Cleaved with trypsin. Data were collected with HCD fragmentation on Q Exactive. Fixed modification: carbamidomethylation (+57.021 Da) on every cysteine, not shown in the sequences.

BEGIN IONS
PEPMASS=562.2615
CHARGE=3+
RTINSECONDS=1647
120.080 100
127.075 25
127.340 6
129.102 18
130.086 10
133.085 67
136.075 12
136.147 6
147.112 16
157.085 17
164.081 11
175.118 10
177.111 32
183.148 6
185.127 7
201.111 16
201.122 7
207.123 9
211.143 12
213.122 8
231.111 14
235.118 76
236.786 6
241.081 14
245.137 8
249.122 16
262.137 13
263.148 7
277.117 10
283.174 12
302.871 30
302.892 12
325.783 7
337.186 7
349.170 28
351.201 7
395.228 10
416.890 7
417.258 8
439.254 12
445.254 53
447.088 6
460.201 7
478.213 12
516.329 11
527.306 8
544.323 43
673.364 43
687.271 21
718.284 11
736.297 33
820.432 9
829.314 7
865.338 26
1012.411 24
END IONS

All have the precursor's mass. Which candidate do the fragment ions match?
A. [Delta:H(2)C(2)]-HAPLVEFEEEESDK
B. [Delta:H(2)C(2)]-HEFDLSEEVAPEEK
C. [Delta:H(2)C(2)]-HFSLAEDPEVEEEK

(A)
The matched b and y ions number 14 for A, 2 for B and 2 for C.

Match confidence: 85%
Peaks accounted for: {"imm. F": 120.080, "y1-H2O": 129.102, "y1-NH3": 130.086, "y1": 147.112, "b1": 164.081, "internal-PL-CO": 183.148, "a2": 207.123, "internal-PL": 211.143, "b2": 235.118, "internal-EF-CO": 249.122, "y2": 262.137, "internal-EF": 277.117, "b6++": 337.186, "y3": 349.170, "a4": 417.258, "internal-PLVE": 439.254, "b4": 445.254, "y4-H2O": 460.201, "y4": 478.213, "a5": 516.329, "b5": 544.323, "b6": 673.364, "y6-H2O": 718.284, "y6": 736.297, "b7": 820.432, "y7": 865.338, "y8": 1012.411}